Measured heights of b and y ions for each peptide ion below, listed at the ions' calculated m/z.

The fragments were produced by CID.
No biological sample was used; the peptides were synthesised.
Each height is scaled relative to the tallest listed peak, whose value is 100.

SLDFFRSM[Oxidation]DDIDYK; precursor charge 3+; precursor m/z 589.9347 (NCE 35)
201.12	5	b2+
213.11	1	y3++
310.18	4	y2+
316.15	3	b3+
327.16	1	y5++
383.70	1	b6++
425.20	1	y3+
427.21	1	b7++
458.19	10	y7++
463.22	1	b4+
500.73	2	b8++
501.71	1	y8++
538.29	1	y4+
579.76	3	y9++
610.29	1	b5+
615.76	1	b10++
653.29	11	y10++
653.31	11	y5+
672.30	1	b11++
726.83	13	y11++
729.81	6	b12++
766.39	1	b6+
768.34	1	y6+
784.34	100	y12++
811.35	1	b13++
853.42	1	b7+
915.38	1	y7+
1000.46	1	b8+
1002.41	1	y8+
1115.48	1	b9+
1458.62	1	b12+

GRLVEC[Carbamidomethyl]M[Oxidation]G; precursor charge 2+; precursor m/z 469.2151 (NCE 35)
214.13	5	b2+
223.07	16	y2+
278.17	1	b5++
327.21	4	b3+
358.18	4	b6++
383.11	43	y3+
426.28	64	b4+
431.70	100	b7++
440.70	12	y7++
512.15	26	y4+
555.32	52	b5+
611.22	4	y5+
715.36	29	b6+
724.30	8	y6+
862.39	1	b7+
880.40	1	y7+

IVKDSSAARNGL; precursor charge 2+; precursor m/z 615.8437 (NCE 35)
189.12	1	y2+
213.16	2	b2+
303.17	1	y3+
341.25	1	b3+
351.20	1	b7++
388.21	1	y8++
456.28	12	b4+
459.27	5	y4+
464.76	2	b9++
509.77	100	y10++
521.79	6	b10++
530.30	9	y5+
543.31	3	b5+
550.30	6	b11++
559.30	23	y11++
601.34	6	y6+
630.35	1	b6+
688.37	9	y7+
701.38	3	b7+
772.42	2	b8+
775.41	23	y8+
890.43	35	y9+
928.52	3	b9+
1018.53	14	y10+
1042.56	1	b10+
1117.60	1	y11+

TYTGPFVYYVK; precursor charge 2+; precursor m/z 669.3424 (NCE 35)
246.18	1	y2+
265.12	21	b2+
366.17	9	b3+
409.24	5	y3+
423.19	4	b4+
458.25	5	y7++
486.76	1	y8++
520.24	1	b5+
537.29	25	y9++
572.31	13	y4+
618.82	2	y10++
671.38	1	y5+
766.38	5	b7+
818.44	1	y6+
915.50	20	y7+
929.44	2	b8+
972.52	35	y8+
1073.57	100	y9+
1092.50	1	b9+
1191.57	4	b10+
1236.63	1	y10+

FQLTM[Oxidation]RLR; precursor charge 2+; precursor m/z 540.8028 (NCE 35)
175.12	65	y1+
276.13	100	b2+
288.20	33	y2+
296.17	9	y4++
346.70	4	y5++
389.22	25	b3+
397.20	4	b6++
403.24	42	y6++
444.30	22	y3+
453.75	15	b7++
467.27	9	y7++
490.27	33	b4+
591.34	10	y4+
637.30	4	b5+
692.39	9	y5+
793.40	23	b6+
805.47	19	y6+
906.49	79	b7+
933.53	7	y7+

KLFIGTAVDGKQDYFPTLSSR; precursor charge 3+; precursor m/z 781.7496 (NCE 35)
242.19	1	b2+
262.15	1	y2+
280.18	1	b5++
282.16	1	y5++
330.69	3	y6++
330.71	3	b6++
349.18	4	y3+
366.23	1	b7++
389.25	4	b3+
404.22	1	y7++
462.27	3	y4+
473.27	1	b9++
502.34	11	b4+
543.27	1	y9++
559.36	3	b5+
563.31	5	y5+
607.30	3	y10++
629.86	6	b12++
660.37	100	y6+
660.41	100	b6+
671.34	4	y11++
687.37	23	b13++
699.85	28	y12++
731.45	7	b7+
757.37	11	y13++
768.91	6	b14++
806.90	5	y14++
807.44	40	y7+
830.51	13	b8+
842.42	37	y15++
842.44	37	b15++
890.97	2	b16++
892.94	9	y16++
921.46	53	y17++
941.49	2	b17++
945.54	32	b9+
970.50	30	y8+
978.00	34	y18++
998.03	3	b18++
1002.56	6	b10+
1041.55	2	b19++
1051.53	73	y19++
1085.06	1	b20++
1085.53	24	y9+
1108.07	52	y20++
1130.66	11	b11+
1213.58	17	y10+
1258.72	1	b12+
1341.68	1	y11+
1373.74	1	b13+
1398.70	5	y12+
1513.73	1	y13+
1536.81	1	b14+
1612.80	1	y14+
1683.83	1	y15+
1683.87	1	b15+
1780.93	1	b16+
1784.88	1	y16+
1841.90	1	y17+

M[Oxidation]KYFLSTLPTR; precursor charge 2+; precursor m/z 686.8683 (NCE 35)
276.14	27	b2+
276.17	27	y2+
294.18	4	y5++
350.18	1	b5++
373.22	40	y3+
393.70	3	b6++
394.24	2	y7++
439.20	36	b3+
444.22	4	b7++
486.30	25	y4+
549.29	5	b9++
549.30	5	y9++
586.27	28	b4+
587.35	41	y5+
599.81	11	b10++
613.35	24	y10++
674.38	72	y6+
699.35	19	b5+
786.39	12	b6+
787.47	56	y7+
887.43	7	b7+
934.54	100	y8+
1000.52	25	b8+
1097.57	92	b9+
1097.60	92	y9+
1198.62	9	b10+
1225.69	11	y10+

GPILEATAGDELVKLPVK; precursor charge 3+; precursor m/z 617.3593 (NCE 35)
246.18	1	y2+
268.17	13	b3+
292.71	1	y5++
342.24	1	y6++
343.23	3	y3+
381.25	11	b4+
398.79	1	y7++
456.32	5	y4+
463.31	5	y8++
510.29	14	b5+
520.82	3	y9++
549.33	24	y10++
581.33	9	b6+
584.85	20	y11++
635.37	25	y12++
670.89	54	y13++
682.38	3	b7+
683.48	4	y6+
735.41	100	y14++
753.41	6	b8+
754.42	3	b15++
791.96	99	y15++
796.57	1	y7+
802.95	1	b16++
810.44	1	b9+
848.50	52	y16++
852.48	1	b17++
925.46	3	b10+
925.61	3	y8+
1040.64	1	y9+
1054.51	1	b11+
1097.66	1	y10+
1167.59	1	b12+
1168.69	1	y11+
1266.66	1	b13+
1269.74	1	y12+
1340.78	1	y13+
1394.75	1	b14+
1507.84	1	b15+

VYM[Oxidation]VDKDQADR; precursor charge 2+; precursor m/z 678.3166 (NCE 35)
263.14	12	b2+
290.15	4	y2+
302.64	1	y5++
361.18	8	y3+
410.17	27	b3+
424.20	2	y7++
473.73	8	y8++
489.24	80	y4+
498.23	1	b8++
509.24	6	b4+
547.25	100	y9++
591.26	1	b10++
604.27	54	y5+
624.27	26	b5+
628.78	77	y10++
732.36	87	y6+
752.36	3	b6+
847.39	86	y7+
867.39	45	b7+
946.46	69	y8+
995.45	4	b8+
1066.49	3	b9+
1093.49	20	y9+
1181.51	29	b10+
1256.56	1	y10+

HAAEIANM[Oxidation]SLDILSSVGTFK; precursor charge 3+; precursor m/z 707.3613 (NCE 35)
209.10	1	b2+
276.16	1	y5++
280.14	1	b3+
294.18	8	y2+
297.16	1	b6++
354.18	1	b7++
395.23	70	y3+
409.18	3	b4+
427.69	11	b8++
452.25	35	y4+
471.21	5	b9++
476.28	2	y9++
522.27	6	b5+
527.75	8	b10++
533.79	5	y10++
551.32	22	y5+
585.27	38	b11++
590.33	2	y11++
593.30	8	b6+
633.85	6	y12++
638.35	42	y6+
641.81	100	b12++
698.35	65	b13++
707.35	1	b7+
707.37	1	y13++
725.38	74	y7+
741.87	49	b14++
764.39	2	y14++
785.38	8	b15++
799.91	1	y15++
838.47	51	y8+
856.45	2	y16++
913.95	24	b18++
941.41	5	b9+
951.55	8	y9+
956.49	1	y18++
992.01	1	y19++
1054.50	4	b10+
1066.58	20	y10+
1169.53	16	b11+
1179.66	2	y11+
1266.69	2	y12+
1282.61	4	b12+
1395.69	1	b13+
1413.73	1	y13+
1527.77	1	y14+
1668.83	1	b16+